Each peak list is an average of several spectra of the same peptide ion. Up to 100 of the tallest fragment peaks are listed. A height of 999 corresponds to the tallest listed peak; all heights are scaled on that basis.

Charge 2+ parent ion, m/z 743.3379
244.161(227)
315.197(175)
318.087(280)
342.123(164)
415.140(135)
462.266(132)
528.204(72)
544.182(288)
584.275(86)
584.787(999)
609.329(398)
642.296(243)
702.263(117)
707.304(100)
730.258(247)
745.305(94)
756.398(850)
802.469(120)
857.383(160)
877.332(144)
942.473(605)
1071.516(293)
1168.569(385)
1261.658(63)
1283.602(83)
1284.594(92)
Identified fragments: y9^2 = 584.787 | y6 = 756.398 | y7 = 942.473 | y5 = 609.329 | y9 = 1168.569 | y8 = 1071.516 | b5 = 544.182 | b3 = 318.087 | b6 = 730.258 | y10^2 = 642.296 | y2 = 244.161 | y3 = 315.197 | internal DPE = 342.123 | b7 = 877.332 | b4 = 415.140 | y4 = 462.266 | a6 = 702.263 | internal PEWFF = 707.304 | y10 13C = 1284.594 | y10 = 1283.602 | internal DPEW = 528.204
Leading candidate: SDDPEWFFFAPK 0.99
Molecular formula: C73H92N14O20; Calculated mass: 1484.6612 Da; Explained intensity: 92%; Residues whose order the peaks leave open: S1-D2, P11-K12

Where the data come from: The material is from Zea mays. Spectra were acquired by CID fragmentation.